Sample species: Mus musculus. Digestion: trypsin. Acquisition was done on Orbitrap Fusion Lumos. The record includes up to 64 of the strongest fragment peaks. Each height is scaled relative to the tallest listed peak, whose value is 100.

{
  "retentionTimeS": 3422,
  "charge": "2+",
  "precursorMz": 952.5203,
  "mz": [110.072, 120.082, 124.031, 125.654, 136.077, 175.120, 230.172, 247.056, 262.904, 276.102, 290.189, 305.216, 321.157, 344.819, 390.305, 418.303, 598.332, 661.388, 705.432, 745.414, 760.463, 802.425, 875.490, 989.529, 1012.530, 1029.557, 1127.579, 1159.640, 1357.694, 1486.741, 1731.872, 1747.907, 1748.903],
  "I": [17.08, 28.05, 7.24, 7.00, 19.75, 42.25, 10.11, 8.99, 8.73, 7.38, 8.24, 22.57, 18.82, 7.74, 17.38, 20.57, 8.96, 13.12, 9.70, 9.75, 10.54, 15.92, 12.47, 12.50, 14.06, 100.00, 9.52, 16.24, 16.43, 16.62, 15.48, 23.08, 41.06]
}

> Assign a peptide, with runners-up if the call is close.
(+304.21)-IENVDNLGFFIYR, secure

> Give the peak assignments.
{"120.082": "imm. F", "136.077": "imm. Y", "175.120": "y1", "305.216": "cleaved tag", "321.157": "y2-NH3", "390.305": "a1", "418.303": "b1", "598.332": "y4", "661.388": "b3", "745.414": "y5", "760.463": "b4", "802.425": "y6", "875.490": "b5", "989.529": "b6", "1012.530": "y8-NH3", "1029.557": "y8", "1127.579": "y9-NH3", "1159.640": "b8", "1357.694": "y11", "1486.741": "y12"}